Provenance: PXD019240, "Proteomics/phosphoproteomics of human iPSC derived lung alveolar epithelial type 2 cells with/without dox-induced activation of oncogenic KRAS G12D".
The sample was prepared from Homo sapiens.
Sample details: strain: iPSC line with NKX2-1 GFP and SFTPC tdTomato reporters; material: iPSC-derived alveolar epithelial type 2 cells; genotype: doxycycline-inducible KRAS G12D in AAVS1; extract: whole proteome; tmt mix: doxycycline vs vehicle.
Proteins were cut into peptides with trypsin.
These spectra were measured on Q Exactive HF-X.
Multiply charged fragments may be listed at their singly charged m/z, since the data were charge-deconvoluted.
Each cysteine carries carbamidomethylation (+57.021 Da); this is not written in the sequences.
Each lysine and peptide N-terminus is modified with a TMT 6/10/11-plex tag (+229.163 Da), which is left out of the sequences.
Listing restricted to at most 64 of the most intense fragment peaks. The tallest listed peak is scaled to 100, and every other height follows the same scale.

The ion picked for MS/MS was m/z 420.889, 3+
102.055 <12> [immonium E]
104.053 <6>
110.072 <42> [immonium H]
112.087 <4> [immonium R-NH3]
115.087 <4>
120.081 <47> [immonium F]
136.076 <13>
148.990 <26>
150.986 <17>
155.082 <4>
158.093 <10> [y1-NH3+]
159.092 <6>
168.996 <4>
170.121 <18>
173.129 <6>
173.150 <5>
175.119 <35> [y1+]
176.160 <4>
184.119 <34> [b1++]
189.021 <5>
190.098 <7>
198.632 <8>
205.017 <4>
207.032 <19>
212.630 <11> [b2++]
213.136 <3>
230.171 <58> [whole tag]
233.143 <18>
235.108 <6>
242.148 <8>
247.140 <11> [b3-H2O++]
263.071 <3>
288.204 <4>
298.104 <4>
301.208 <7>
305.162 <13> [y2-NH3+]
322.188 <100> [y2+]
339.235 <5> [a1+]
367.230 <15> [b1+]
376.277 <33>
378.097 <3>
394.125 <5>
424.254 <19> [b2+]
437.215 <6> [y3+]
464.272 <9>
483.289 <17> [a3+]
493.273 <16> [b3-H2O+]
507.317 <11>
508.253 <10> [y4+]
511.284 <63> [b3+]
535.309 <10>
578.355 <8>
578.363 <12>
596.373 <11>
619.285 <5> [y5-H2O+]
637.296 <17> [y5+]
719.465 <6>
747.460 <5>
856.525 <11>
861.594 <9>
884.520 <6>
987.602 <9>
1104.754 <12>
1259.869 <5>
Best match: HGSIEADFR
Certainty: secure, 99%
PTMs: only the fixed ones | Formula: C52[13C]4H86N15[15N]O17 | Theoretical neutral mass: 1259.6461 Da | Matched intensity: 60% | Backbone bonds with an ion: 8 of 8 | Source protein: S-adenosyl-L-methionine-dependent tRNA 4-demethylwyosine synthase TYW1 (TYW1, Q9NV66) | Protein positions: 222-230 | Protein's organism: Homo sapiens